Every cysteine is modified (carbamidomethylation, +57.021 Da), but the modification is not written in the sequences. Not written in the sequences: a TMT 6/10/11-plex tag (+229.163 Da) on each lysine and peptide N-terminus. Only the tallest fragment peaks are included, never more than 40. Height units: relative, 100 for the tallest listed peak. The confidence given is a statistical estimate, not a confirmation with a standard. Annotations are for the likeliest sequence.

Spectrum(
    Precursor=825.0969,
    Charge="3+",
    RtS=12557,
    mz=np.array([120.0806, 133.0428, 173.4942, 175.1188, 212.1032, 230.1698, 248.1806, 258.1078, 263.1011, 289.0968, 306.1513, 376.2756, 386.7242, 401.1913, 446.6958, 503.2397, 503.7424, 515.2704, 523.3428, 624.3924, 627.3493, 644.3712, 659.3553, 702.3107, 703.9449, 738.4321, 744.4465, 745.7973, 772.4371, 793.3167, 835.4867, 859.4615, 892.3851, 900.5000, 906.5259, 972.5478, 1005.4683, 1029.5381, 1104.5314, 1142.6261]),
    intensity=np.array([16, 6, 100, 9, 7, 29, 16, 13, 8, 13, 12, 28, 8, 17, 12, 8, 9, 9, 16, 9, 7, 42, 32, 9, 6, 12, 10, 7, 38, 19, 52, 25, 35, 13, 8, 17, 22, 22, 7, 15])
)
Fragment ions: imm(C(cam)) at 133.0428; y1 at 175.1188; cleaved tag at 230.1698; y7++ at 386.7242; y6-NH3 at 627.3493; y6 at 644.3712; b5 at 659.3553; a6 at 744.4465; b6 at 772.4371; y8 at 859.4615; b7 at 900.5000; y9 at 972.5478; b8 at 1029.5381; b9 at 1142.6261
Matches:
  LGDSGIQELCQALSQPGTTLR	90%
Chemical formula: C101[13C]4H178N29[15N]O36S
Calculated monoisotopic mass: 2472.2845 Da
Precursor mass error: -6.3 ppm
Bonds covered: 10 of 20
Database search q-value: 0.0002
Residues whose order the peaks leave open: L1-G5, C10-A12, P16-L20
Probable second peptide in the scan: GADCCVLVFDVTAPNTFK (3+), giving y1 at 376.2756; y2 at 523.3428; y3 at 624.3924; y4 at 738.4321; b5 at 793.3167; y5 at 835.4867; b6 at 892.3851; y6 at 906.5259; b7 at 1005.4683; b8 at 1104.5314

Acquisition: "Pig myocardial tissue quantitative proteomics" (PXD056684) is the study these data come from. Sample source (organism): Sus scrofa domesticus. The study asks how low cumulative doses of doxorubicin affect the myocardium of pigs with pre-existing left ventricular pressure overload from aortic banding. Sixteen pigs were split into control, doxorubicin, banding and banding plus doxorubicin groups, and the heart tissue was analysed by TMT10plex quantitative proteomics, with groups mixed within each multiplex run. The sample: strain: Large White; material: myocardial tissue. The enzyme used for digestion was trypsin. For these measurements the instrument was Orbitrap Fusion and fragmentation was done by HCD.